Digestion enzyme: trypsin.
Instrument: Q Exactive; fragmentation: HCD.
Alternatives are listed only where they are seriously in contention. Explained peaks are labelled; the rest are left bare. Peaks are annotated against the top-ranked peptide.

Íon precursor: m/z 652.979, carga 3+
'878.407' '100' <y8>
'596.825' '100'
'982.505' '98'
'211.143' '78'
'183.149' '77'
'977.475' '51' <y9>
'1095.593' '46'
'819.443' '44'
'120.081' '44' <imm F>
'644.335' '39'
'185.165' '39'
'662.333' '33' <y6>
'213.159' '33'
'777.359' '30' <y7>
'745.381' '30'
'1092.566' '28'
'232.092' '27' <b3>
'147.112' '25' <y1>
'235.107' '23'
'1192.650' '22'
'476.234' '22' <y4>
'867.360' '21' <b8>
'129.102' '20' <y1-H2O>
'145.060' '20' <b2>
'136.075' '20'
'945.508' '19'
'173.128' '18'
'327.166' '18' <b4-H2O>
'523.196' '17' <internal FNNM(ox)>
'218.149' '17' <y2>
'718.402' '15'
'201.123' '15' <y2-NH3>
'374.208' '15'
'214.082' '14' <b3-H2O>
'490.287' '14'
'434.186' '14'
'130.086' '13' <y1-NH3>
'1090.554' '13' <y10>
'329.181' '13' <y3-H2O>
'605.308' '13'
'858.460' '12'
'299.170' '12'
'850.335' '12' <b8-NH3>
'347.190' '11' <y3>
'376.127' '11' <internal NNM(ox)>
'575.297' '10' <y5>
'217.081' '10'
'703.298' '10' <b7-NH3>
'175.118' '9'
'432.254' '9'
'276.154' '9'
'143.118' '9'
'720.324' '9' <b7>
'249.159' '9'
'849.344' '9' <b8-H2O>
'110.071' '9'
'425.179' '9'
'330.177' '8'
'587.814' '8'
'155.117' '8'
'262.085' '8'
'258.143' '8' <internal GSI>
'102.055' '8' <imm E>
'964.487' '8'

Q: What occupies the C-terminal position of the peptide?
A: That is lysine (K).

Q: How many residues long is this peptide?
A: 18 residues long.

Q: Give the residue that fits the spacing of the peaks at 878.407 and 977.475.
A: Between the peaks lies a gap of 99.068, matching valine (V), for which the residue mass is 99.068.

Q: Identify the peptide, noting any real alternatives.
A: SGSIFNNM(ox)IVTDSVEEAK 0.99
Likely also present: IPLYTIDTLEK (2+), giving b2 211.143, y2 276.154, y4 490.287, y5 605.308, y7 819.443, y8 982.505, y9 1095.593